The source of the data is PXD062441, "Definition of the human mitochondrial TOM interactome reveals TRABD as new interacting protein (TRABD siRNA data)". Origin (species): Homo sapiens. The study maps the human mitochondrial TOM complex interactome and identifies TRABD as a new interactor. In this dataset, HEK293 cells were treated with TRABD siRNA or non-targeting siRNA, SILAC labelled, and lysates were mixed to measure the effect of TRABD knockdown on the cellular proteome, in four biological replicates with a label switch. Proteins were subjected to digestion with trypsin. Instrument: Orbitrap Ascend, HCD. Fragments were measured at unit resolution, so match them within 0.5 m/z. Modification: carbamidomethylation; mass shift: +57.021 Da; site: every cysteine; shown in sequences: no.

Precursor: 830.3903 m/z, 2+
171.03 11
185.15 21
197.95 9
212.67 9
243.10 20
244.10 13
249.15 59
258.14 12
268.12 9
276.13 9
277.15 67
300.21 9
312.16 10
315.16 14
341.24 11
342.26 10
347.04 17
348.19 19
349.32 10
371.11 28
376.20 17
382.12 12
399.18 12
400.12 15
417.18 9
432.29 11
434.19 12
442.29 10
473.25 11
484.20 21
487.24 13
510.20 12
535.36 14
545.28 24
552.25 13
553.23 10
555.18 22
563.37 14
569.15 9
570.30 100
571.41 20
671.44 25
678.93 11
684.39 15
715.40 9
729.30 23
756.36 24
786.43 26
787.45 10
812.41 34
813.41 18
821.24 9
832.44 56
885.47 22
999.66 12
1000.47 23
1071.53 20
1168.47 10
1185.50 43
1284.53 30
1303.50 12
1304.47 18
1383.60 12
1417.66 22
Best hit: YLVVNADEGEPGTCK(+8.01)
Certainty: 99%
PTMs: a heavy SILAC label on K15; Chemical formula: C64[13C]6H110N16[15N]2O26S; Theoretical neutral mass: 1658.7701 Da; Precursor error: -2.5 ppm; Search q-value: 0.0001; Protein: NADH dehydrogenase [ubiquinone] flavoprotein 1, mitochondrial (NDUFV1, P49821); Location: 112-126; Organism: Homo sapiens; Order taken from the database: Y1-L2, G9-E10, G12-T13, C14-K15
Peak labels: {"249.15": "a2", "277.15": "b2", "315.16": "y2", "348.19": "a3", "376.20": "b3", "399.18": "y3-NH3", "473.25": "y4", "552.25": "y5-H2O", "570.30": "y5", "756.36": "y7", "885.47": "y8", "1000.47": "y9", "1071.53": "y10", "1168.47": "y11-NH3", "1185.50": "y11", "1284.53": "y12", "1383.60": "y13"}